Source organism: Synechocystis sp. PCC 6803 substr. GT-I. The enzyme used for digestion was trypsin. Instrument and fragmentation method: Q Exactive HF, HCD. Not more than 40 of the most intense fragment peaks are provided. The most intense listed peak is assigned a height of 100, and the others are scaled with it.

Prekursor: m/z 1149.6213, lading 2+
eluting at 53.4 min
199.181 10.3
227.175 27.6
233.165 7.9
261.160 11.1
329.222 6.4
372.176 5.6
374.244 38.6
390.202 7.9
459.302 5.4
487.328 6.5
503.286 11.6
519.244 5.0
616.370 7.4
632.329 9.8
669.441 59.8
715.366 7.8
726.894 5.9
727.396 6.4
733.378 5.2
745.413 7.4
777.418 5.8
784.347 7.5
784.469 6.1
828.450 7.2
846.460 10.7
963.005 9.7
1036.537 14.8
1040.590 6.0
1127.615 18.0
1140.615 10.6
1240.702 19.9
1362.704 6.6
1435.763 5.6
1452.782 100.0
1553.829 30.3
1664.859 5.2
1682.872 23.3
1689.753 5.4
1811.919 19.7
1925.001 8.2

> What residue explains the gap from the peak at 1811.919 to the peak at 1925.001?
Taking the difference yields 113.082, in agreement with leucine or isoleucine (L/I), residue mass 113.084.

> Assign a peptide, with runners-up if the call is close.
ILFLEETPDLSQQDPIRVGK
Match confidence: 0.99

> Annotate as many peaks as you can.
a2 (199.181); b2 (227.175); internal LF-CO (233.165); internal LF (261.160); internal LEE (372.176); b3 (374.244); internal FLE (390.202); y4 (459.302); b4 (487.328); internal LFLE (503.286); internal FLEE (519.244); b5 (616.370); y6 (669.441); y13++ (726.894); b6-H2O (727.396); b6 (745.413); y14++ (777.418); y7 (784.469); b7-H2O (828.450); b7 (846.460); y17++ (963.005); y18++ (1036.537); y9 (1040.590); y10 (1127.615); parent-H2O++ (1140.615); y11 (1240.702); y13-NH3 (1435.763); y13 (1452.782); y14 (1553.829); y15-H2O (1664.859); y15 (1682.872); y16 (1811.919); y17 (1925.001)

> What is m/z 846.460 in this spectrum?
You are looking at b7 at m/z 846.460, which corresponds to the first 7 residues (ILFLEET), charge 1+.

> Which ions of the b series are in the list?
b2, b3, b4, b5, b6 and b7.

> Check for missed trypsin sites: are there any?
1, after R17.